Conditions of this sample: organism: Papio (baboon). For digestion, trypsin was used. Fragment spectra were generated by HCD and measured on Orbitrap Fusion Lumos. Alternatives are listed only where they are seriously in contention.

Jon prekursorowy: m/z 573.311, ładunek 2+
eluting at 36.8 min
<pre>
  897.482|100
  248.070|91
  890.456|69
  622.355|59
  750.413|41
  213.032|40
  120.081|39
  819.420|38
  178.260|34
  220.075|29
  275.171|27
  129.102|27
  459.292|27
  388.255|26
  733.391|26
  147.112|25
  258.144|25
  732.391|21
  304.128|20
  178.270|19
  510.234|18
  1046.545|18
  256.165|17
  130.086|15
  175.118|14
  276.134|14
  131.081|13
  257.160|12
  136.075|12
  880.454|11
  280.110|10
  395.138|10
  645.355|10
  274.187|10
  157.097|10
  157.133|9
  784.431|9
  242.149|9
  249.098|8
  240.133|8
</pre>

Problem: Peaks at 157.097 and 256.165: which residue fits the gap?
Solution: That is a gap of 99.068, so it matches valine (V) (residue mass 99.068).

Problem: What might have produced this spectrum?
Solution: VGVASSEELVR, 0.99

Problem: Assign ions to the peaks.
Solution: a2 (129.102), b2 (157.097), y1 (175.118), int(VAS-18) (240.133), b3 (256.165), y2-17 (257.160), int(VAS) (258.144), y2 (274.187), y5 (645.355), y6 (732.391), y7 (819.420), y8 (890.456), y10 (1046.545)

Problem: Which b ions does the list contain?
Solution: b2 and b3.